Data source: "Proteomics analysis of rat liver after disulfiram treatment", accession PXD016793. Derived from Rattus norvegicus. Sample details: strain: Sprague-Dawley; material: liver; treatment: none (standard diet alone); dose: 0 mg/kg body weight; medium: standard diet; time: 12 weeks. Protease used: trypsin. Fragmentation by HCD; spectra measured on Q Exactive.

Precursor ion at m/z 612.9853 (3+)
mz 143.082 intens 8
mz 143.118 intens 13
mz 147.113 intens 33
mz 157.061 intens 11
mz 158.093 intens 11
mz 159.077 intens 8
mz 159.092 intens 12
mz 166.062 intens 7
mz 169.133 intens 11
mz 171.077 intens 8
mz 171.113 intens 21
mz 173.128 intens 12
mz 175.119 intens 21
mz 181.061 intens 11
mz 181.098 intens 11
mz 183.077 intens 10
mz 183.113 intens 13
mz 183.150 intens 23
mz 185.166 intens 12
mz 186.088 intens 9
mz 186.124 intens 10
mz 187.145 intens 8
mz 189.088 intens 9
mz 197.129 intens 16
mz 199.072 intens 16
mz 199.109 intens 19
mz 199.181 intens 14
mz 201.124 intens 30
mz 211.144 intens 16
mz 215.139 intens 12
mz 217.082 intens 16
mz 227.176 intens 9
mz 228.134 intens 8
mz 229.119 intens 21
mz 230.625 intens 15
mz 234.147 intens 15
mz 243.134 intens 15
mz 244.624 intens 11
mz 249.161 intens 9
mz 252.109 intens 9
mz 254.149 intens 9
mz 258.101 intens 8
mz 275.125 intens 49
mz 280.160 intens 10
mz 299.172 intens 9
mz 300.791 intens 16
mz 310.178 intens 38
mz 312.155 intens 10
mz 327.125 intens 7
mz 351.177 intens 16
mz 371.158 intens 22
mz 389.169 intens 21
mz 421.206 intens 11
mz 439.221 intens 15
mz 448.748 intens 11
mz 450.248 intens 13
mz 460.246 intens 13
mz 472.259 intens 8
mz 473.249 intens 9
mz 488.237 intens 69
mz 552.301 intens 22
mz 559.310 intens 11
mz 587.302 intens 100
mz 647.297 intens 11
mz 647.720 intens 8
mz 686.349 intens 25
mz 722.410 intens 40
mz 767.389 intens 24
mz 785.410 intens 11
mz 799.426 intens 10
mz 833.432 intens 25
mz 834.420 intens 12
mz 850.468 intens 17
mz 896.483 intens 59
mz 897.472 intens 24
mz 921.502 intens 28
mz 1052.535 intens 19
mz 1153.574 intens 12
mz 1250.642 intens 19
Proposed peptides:
#1 HHNVVPTMAQGILEYK - very strong
PTMs: none
Formula: C82H129N23O23S
Error: -0.6 ppm
Explained intensity: 59%
Bond coverage: 13 of 15
From protein: [Pyruvate dehydrogenase (acetyl-transferring)] kinase isozyme 4, mitochondrial (Pdk4, O54937)
Observed mass: 1835.934 Da
Fragment assignments: 143.118 [int GI-CO], 147.113 [y1], 158.093 [int QG-CO], 169.133 [int VP-CO], 171.113 [int GI], 181.098 [int PT-H2O], 186.088 [int QG], 197.129 [int VP], 199.109 [int PT], 199.181 [int IL-CO], 215.139 [int LE-CO], 227.176 [int IL], 243.134 [int LE], 244.624 [b4^2], 252.109 [int HN], 275.125 [b2], 299.172 [int QGI], 310.178 [y2], 351.177 [int HNV], 371.158 [b3-H2O], 389.169 [b3], 421.206 [y3-H2O], 439.221 [y3], 450.248 [int HNVV], 460.246 [a4], 488.237 [b4], 552.301 [y4], 559.310 [a5], 587.302 [b5], 722.410 [y6], 767.389 [b7-H2O], 785.410 [b7], 833.432 [y7-NH3], 850.468 [y7], 921.502 [y8], 1052.535 [y9], 1153.574 [y10], 1250.642 [y11]